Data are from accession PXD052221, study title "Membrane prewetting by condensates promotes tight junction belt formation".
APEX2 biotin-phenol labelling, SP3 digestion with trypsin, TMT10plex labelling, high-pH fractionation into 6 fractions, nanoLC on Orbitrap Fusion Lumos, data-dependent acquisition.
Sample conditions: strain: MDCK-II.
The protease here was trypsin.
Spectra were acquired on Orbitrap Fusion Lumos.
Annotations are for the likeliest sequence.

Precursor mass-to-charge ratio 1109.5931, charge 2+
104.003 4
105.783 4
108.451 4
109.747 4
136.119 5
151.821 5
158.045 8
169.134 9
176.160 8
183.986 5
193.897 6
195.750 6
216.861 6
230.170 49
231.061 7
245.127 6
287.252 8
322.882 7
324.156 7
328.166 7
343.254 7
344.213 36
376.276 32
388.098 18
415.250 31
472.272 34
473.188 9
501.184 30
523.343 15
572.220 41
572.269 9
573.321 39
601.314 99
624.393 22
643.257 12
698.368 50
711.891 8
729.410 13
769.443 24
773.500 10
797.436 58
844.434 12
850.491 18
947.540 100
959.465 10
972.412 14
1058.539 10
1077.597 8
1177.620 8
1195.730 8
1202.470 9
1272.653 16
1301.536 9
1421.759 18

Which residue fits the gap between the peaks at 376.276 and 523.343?
Measured gap 147.067 versus residue mass 147.068: a match to phenylalanine (F).

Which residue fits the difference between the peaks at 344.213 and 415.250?
A residue mass of 71.037, that of alanine (A), matches the observed gap of 71.037.

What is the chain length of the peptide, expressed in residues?
Length: 16 residues.

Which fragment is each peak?
376.28 y1 +K(+229.16) | 523.34 y2 +F | 624.39 y3 +T | 850.49 y5 +PE | 947.54 y6 +P | 1177.62 y8 +TE | 1421.76 y10 +PF | 344.21 b1 +(+229.16)-N | 415.25 b2 +A | 472.27 b3 +G | 601.31 b4 +E | 698.37 b5 +P | 797.44 b6 +V | 573.32 a4 | 769.44 a6 | 245.13 internal PF | 324.16 internal EPP | 572.27 internal PFTEP | 230.17 intact tag

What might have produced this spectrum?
{"(+229.16)-NAGEPVPFTEPPETFK(+229.16)": 0.99}

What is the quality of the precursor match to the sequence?
The calculated m/z comes out at 1109.5934, for an error of -0.3 ppm.

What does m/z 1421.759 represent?
Assignment for m/z 1421.759: y10, i.e. the last 10 residues (PFTEPPETFK), charge 1+.